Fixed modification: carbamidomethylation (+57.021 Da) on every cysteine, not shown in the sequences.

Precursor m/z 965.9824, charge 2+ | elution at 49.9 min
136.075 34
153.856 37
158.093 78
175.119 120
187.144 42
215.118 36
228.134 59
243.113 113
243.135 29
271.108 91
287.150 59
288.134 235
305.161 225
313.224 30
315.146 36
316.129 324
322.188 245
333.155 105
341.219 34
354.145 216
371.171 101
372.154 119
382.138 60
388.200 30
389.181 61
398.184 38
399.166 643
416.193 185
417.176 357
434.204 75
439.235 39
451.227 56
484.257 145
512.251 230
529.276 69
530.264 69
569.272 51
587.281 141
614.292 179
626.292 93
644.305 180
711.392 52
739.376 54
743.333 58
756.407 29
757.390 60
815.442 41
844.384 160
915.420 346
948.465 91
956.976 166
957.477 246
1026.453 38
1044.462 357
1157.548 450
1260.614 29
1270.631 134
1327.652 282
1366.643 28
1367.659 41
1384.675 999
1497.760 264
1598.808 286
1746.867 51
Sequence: none found

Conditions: The material is from Sus scrofa domesticus. Recorded for this sample: material: decellularized heart extracellular matrix hydrogel. Proteolysis was carried out with trypsin. Spectra were recorded on Q Exactive HF using HCD fragmentation.